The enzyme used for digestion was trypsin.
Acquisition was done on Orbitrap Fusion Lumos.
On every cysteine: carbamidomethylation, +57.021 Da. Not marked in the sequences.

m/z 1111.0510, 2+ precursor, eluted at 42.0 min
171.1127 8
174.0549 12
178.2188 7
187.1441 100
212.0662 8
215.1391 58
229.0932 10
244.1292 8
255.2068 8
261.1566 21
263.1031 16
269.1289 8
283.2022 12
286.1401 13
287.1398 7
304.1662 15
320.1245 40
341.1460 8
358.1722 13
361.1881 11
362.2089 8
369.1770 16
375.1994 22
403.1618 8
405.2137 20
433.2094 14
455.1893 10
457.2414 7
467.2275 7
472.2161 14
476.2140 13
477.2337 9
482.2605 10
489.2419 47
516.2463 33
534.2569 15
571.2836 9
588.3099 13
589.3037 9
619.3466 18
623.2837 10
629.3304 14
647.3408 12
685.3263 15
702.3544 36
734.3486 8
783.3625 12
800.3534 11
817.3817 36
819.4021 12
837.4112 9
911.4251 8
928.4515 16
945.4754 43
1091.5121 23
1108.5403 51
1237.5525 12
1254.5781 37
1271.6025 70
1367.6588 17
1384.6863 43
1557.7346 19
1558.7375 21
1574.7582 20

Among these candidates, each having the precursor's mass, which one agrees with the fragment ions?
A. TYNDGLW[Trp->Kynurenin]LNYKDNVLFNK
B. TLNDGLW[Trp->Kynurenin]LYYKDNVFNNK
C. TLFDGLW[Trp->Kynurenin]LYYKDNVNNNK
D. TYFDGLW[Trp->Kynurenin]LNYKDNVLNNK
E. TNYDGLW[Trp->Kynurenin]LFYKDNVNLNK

C; TLFDGLW[Trp->Kynurenin]LYYKDNVNNNK. For the b and y ions, the match counts are 1 for A, 4 for B, 17 for C, 2 for D and 1 for E.

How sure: very likely, 90%
Fragment annotation: 171.1127 is GL internal; 187.1441 is a2; 215.1391 is b2; 229.0932 is NN internal; 244.1292 is y2-NH3; 261.1566 is y2; 263.1031 is FD internal; 286.1401 is DGL internal; 304.1662 is LW[Trp->Kynurenin] internal; 320.1245 is FDG internal; 358.1722 is y3-NH3; 361.1881 is GLW[Trp->Kynurenin] internal; 362.2089 is b3; 375.1994 is y3; 433.2094 is LFDG internal; 457.2414 is KDNV internal; 467.2275 is W[Trp->Kynurenin]LY internal; 472.2161 is y4-NH3; 476.2140 is DGLW[Trp->Kynurenin] internal; 477.2337 is b4; 489.2419 is y4; 516.2463 is b5-H2O; 534.2569 is b5; 571.2836 is y5-NH3; 588.3099 is y5; 619.3466 is a6; 629.3304 is b6-H2O; 647.3408 is b6; 685.3263 is y6-NH3; 702.3544 is y6; 800.3534 is y7-NH3; 817.3817 is y7; 819.4021 is b7-H2O; 837.4112 is b7; 928.4515 is y8-NH3; 945.4754 is y8; 1091.5121 is y9-NH3; 1108.5403 is y9; 1254.5781 is y10-NH3; 1271.6025 is y10; 1367.6588 is y11-NH3; 1384.6863 is y11; 1557.7346 is y12-NH3; 1558.7375 is y12-NH3 iso1; 1574.7582 is y12